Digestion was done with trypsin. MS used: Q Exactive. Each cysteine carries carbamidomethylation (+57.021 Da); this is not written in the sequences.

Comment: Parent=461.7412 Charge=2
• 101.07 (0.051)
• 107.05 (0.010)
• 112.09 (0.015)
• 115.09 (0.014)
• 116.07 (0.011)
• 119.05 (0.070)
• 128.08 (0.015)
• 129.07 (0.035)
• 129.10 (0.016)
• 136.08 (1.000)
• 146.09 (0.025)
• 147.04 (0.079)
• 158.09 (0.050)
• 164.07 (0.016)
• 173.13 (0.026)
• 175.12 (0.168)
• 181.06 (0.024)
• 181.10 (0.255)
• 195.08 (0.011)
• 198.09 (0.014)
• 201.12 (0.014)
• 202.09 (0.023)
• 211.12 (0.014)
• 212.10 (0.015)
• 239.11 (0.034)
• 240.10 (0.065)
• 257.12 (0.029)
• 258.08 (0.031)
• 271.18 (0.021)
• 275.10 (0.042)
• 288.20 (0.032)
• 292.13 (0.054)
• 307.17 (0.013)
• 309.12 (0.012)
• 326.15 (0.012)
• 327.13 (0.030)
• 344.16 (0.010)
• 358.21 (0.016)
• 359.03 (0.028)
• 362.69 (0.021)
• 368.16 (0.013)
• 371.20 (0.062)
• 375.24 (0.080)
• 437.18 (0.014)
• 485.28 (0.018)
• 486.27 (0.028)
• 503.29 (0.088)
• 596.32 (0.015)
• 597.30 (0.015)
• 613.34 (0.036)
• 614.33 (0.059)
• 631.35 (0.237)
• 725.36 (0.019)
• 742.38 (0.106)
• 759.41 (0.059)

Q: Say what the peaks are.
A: {"101.07": "imm Q", "112.09": "imm R-NH3", "136.08": "imm Y", "158.09": "y(1)-NH3", "173.13": "internal-SL-CO", "175.12": "y(1)", "201.12": "internal-SL", "257.12": "internal-QQ", "271.18": "y(2)-NH3", "275.10": "b(2)-NH3", "288.20": "y(2)", "292.13": "b(2)", "307.17": "y(5)-H2O(2+)", "326.15": "internal-QQS-H2O", "344.16": "internal-QQS", "358.21": "y(3)-NH3", "371.20": "y(6)-H2O(2+)", "375.24": "y(3)", "485.28": "y(4)-H2O", "486.27": "y(4)-NH3", "503.29": "y(4)", "613.34": "y(5)-H2O", "614.33": "y(5)-NH3", "631.35": "y(5)", "742.38": "y(6)-NH3", "759.41": "y(6)"}

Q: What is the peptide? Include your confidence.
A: YQQQSLR
Chance of being right: 0.99

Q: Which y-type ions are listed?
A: y1, y2, y3, y4, y5 and y6.

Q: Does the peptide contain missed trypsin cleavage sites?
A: None present.

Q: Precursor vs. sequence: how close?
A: The theoretical m/z is 461.7407, which gives an error of +1.1 ppm.